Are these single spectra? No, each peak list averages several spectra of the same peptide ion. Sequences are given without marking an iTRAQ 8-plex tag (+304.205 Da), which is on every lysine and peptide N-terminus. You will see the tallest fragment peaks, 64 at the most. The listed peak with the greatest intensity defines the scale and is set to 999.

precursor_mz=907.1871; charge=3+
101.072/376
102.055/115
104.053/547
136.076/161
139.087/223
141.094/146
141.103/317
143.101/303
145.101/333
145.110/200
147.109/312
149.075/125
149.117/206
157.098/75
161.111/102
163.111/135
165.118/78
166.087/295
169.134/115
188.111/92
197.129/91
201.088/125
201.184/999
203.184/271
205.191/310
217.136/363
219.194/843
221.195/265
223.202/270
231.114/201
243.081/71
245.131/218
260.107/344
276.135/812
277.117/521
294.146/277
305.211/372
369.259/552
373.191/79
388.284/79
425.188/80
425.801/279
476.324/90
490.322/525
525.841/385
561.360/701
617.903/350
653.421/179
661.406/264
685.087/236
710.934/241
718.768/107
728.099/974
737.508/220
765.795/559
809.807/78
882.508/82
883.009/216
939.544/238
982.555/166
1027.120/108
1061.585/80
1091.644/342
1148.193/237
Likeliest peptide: KIEAALADKEAELMQF (prob. 99%)
Taxon: Escherichia coli | Residues whose order the peaks leave open: K9-A11
Ion assignments:
166.087: y1
294.146: y2
425.188: y3
737.508: b1
369.259: b1(2+)
425.801: b2(2+)
490.322: b3(2+)
525.841: b4(2+)
561.360: b5(2+)
617.903: b6(2+)
653.421: b7(2+)
710.934: b8(2+)
1027.120: b11(2+)
1091.644: b12(2+)
1148.193: b13(2+)
276.135: y2-18
277.117: y2-17
373.191: internal LMQ
101.072: imm. Q
102.055: imm. E
104.053: imm. M
305.211: cleaved tag

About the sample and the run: Species of origin: Escherichia coli. Fragmentation = HCD.